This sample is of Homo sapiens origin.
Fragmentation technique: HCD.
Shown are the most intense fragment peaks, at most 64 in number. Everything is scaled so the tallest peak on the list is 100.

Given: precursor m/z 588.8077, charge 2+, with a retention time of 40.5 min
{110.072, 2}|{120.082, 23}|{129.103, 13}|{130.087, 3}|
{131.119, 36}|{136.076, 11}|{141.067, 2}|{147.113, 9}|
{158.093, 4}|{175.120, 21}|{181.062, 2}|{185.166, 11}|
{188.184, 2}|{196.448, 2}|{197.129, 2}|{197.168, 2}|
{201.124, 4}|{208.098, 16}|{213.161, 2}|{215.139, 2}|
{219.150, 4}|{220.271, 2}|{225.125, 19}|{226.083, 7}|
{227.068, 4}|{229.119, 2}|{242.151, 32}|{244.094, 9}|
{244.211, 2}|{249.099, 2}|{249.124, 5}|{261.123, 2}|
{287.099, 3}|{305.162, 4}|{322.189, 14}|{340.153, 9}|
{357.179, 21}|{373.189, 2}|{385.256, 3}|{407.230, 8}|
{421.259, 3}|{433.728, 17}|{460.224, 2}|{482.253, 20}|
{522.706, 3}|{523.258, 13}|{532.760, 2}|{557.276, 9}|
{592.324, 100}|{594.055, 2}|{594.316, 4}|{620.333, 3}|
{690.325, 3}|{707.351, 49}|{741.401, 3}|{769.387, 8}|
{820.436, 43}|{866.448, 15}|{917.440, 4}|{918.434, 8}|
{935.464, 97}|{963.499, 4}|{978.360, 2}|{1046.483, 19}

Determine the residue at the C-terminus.
R, that is, arginine.

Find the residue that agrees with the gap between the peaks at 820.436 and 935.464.
It works out to 115.028, which fits aspartate (D) (residue mass 115.027).

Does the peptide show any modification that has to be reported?
No modifications to list.

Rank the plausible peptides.
LQDLDGNVFR (high, 99%)

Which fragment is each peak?
120.082 immonium F, 158.093 y1-NH3, 175.120 y1, 201.124 int(DL-CO), 225.125 b2-NH3, 229.119 int(DL), 242.151 b2, 244.094 int(QD), 287.099 int(DGN), 305.162 y2-NH3, 322.189 y2, 340.153 b3-NH3, 357.179 b3, 421.259 y3, 523.258 y9-H2O 2+, 592.324 y5, 690.325 y6-NH3, 707.351 y6, 820.436 y7, 918.434 y8-NH3, 935.464 y8